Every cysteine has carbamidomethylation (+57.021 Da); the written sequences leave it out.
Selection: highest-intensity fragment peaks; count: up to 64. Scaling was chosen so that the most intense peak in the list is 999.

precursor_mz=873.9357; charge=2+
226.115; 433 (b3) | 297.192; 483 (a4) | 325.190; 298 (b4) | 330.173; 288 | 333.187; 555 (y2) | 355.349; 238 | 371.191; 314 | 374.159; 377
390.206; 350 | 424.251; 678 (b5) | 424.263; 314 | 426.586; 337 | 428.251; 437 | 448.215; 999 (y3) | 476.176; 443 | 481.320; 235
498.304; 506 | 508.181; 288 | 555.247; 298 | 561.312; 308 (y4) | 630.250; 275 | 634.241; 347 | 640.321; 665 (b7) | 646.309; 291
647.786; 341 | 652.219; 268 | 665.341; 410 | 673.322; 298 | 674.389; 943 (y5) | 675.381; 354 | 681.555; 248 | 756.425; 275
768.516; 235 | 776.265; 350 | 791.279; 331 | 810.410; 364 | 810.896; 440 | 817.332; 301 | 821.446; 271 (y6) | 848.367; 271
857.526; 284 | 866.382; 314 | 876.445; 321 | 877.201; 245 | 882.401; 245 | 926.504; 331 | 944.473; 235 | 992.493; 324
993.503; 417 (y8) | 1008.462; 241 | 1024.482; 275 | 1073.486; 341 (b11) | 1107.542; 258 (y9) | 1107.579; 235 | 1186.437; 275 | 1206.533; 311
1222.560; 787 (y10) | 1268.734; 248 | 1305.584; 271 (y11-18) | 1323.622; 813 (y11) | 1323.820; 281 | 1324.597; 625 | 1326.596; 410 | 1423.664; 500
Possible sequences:
1) AGPVVTDNGN(+0.98)FILDWK	moderate
2) AGPVVTDN(+0.98)GNFILDWK	very low
Observed mass: 1745.857 Da

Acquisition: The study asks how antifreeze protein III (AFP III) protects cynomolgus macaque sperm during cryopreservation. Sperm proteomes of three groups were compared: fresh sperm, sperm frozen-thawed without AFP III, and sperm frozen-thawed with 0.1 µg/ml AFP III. Recorded for this sample: organism: Macaca fascicularis; material: sperm. Digestion was done with trypsin. Recorded on timsTOF Pro.